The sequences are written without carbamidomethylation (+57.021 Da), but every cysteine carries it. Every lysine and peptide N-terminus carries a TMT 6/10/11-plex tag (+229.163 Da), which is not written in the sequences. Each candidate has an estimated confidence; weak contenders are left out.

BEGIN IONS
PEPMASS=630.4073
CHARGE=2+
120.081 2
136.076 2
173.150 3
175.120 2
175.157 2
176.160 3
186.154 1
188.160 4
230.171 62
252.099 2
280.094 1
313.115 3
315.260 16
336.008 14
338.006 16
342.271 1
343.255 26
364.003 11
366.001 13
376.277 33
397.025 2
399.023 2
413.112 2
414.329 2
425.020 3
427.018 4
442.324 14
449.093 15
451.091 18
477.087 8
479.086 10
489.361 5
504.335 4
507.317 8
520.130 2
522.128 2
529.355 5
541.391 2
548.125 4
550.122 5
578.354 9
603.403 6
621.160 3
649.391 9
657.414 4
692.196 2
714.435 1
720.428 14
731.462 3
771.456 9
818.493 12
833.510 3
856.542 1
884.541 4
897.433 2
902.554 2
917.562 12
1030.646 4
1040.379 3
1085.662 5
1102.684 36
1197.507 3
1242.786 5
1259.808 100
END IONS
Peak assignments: 230.171 = tag ion | 315.260 = a1 | 343.255 = b1 | 376.277 = y1 | 414.329 = a2 | 442.324 = b2 | 489.361 = y2 | 529.355 = b3 | 603.403 = y3 | 657.414 = b4 | 714.435 = y4-17 | 731.462 = y4 | 771.456 = b5 | 818.493 = y5 | 856.542 = a6 | 884.541 = b6 | 917.562 = y6 | 1259.808 = precursor
Candidate: IVSQNIK
Certainty: 99%
Elemental formula: C51[13C]8H104N12[15N]2O15; Calculated mass: 1258.8015 Da; Error: -1.1 ppm; Intensity explained: 54%; Stretches of unproven order: none

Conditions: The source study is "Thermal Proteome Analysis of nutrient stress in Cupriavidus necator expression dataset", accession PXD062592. The origin of the sample is Cupriavidus necator H16. The sample: strain: H16; material: cells. The proteins had been digested by trypsin. These spectra were measured on Q Exactive. The software merged each recognised isotope cluster into one peak at charge 1.